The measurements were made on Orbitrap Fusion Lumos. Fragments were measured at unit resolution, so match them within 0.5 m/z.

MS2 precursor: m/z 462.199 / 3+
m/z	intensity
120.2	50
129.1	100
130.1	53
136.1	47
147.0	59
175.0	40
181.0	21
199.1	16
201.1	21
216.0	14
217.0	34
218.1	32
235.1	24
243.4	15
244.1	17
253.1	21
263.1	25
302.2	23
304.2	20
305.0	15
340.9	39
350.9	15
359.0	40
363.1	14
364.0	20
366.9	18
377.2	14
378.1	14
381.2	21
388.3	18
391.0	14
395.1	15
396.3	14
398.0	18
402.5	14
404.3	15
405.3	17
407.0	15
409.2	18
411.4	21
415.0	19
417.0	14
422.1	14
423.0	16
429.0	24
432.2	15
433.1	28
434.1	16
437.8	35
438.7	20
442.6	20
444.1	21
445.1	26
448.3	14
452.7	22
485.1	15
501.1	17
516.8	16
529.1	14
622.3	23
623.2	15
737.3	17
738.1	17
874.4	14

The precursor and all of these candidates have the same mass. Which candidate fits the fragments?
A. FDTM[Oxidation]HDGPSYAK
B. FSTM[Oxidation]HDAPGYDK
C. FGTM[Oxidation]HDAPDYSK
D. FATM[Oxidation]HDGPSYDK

Option A: FDTM[Oxidation]HDGPSYAK. b and y ion matches: 10 for A, 2 for B, 7 for C and 5 for D.

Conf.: 0.99
Marked peaks: 129.1 (y1-H2O), 147.0 (y1), 120.2 (imm(F)), 136.1 (imm(Y)), 437.8 (y8++), 218.1 (y2), 263.1 (b2), 622.3 (y6), 381.2 (y3), 737.3 (y7), 874.4 (y8), 363.1 (y3-H2O)